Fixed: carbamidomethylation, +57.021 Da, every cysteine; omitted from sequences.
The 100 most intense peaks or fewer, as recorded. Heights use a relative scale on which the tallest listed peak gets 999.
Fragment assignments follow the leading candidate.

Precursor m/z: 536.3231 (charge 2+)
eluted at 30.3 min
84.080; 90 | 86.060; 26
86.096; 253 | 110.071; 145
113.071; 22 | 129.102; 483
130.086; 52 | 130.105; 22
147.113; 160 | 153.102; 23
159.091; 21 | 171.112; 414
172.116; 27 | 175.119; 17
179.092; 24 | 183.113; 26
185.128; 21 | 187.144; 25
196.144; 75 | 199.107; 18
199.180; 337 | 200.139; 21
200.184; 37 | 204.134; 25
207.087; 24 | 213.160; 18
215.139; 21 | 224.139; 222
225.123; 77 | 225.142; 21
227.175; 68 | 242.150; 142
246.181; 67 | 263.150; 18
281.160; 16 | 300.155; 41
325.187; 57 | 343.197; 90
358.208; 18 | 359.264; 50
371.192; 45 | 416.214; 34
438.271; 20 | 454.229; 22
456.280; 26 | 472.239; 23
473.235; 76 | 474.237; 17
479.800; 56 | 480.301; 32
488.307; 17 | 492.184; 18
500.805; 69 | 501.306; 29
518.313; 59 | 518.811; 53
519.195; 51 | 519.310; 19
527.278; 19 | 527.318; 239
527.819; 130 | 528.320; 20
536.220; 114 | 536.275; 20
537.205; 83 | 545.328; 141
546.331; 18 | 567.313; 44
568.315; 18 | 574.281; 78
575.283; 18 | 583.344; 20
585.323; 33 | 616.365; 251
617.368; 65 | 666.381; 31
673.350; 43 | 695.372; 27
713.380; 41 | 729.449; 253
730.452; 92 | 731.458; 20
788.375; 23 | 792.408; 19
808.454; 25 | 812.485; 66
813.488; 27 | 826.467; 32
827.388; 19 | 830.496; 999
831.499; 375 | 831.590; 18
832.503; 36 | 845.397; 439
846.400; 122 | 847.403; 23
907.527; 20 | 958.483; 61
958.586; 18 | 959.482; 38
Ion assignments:
  147.11 y1
  246.18 y2
  359.26 y3
  488.31 y4
  545.33 y5
  616.37 y6
  729.45 y7
  830.50 y8
  958.59 y9
  479.80 y9^2+
  242.15 b2
  343.20 b3
  456.28 b4
  527.32 b5
  713.38 b7
  826.47 b8
  129.10 y1-18
  130.09 y1-17
  812.49 y8-18
  224.14 b2-18
  225.12 b2-17
  325.19 b3-18
  438.27 b4-18
  567.31 b6-17
  695.37 b7-18
  808.45 b8-18
  907.53 b9-18
  86.06 a1
  185.13 internal LA
  187.14 internal TL-28
  213.16 internal LV
  215.14 internal TL
  300.16 internal GEL
  371.19 internal LAGE
  84.08 immonium K-17
  86.10 immonium L/I
  130.11 y1-18 13C
  225.14 b2-18 13C
  480.30 y9^2+ 13C
  528.32 b5 13C
  546.33 y5 13C
  568.32 b6-17 13C
  617.37 y6 13C
  730.45 y7 13C
  731.46 y7 13C2
  813.49 y8-18 13C
  831.50 y8 13C
  832.50 y8 13C2
Proposed sequence: [+42.0106]-AKTLAGELVK
Estimated confidence: 80%
Precursor neutral mass: 1070.632 Da

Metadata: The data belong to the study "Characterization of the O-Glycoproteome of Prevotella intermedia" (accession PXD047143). Species sampled: Prevotella intermedia ATCC 25611 = DSM 20706. Experimental condition: strain: ATCC 25611. Proteins were subjected to digestion with trypsin. Instrument for these spectra: Orbitrap Fusion Lumos.